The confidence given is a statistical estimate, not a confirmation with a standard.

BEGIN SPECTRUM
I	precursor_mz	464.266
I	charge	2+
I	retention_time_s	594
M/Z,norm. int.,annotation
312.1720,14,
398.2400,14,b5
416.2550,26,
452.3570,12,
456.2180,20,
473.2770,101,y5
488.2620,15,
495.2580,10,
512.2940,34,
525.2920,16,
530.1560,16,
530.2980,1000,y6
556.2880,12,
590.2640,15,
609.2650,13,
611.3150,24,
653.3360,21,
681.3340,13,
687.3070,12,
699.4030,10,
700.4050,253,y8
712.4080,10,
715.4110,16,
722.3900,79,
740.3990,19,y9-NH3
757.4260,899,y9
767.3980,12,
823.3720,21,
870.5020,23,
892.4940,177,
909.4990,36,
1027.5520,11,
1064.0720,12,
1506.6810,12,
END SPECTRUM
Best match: AVGGIGAGLGR, good, 85%
Explained intensity: 77% | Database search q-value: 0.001 | Organism: Periconia digitata | Neutral mass: 926.517 Da | Cleavage: one end was not made by the enzyme | Residues whose order the peaks leave open: A1-V2, G4-I5, A7-R11

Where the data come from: Sample origin: Periconia digitata. Recorded for this sample: strain: Y3 (CNCM I-4278); material: mycelium. The protease used was trypsin. Which instrument? timsTOF Pro.